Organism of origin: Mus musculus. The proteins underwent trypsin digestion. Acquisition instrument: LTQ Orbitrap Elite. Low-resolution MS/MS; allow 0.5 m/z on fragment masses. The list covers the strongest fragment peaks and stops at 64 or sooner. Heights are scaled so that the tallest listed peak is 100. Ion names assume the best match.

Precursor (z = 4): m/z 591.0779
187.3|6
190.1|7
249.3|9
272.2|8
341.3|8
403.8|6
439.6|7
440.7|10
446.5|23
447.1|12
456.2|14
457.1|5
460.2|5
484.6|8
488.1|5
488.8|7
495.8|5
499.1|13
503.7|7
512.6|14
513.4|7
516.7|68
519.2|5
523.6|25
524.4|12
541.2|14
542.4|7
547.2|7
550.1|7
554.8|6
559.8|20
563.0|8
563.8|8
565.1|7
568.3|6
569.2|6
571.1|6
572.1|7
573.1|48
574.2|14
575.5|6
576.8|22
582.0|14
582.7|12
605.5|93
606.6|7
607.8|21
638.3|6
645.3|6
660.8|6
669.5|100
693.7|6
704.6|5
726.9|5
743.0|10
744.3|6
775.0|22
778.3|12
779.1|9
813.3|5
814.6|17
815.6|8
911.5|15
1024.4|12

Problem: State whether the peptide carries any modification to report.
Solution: Nope.

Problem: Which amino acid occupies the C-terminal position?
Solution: R, that is, arginine.

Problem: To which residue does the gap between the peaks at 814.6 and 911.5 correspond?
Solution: A residue mass of 97.1, that of proline (P), matches the observed gap of 96.9.

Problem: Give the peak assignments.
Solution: 605.5 [y_10++] | 669.5 [y_11++] | 516.7 [y_13+++] | 559.8 [y_14+++] | 607.8 [y_16+++] | 541.2 [b_5] | 814.6 [b_8] | 911.5 [b_9] | 1024.4 [b_10] | 512.6 [b_10++] | 576.8 [b_11++] | 815.6 [b_8 iso1]

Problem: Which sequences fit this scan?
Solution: VLQSLGSEPIQYAVPVVKYDR, 99%

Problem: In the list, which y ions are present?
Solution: y10, y11, y13, y14 and y16.

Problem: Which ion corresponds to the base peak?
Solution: Assignment for m/z 669.5: y_11++, i.e. the last 11 residues (QYAVPVVKYDR), charge 2+.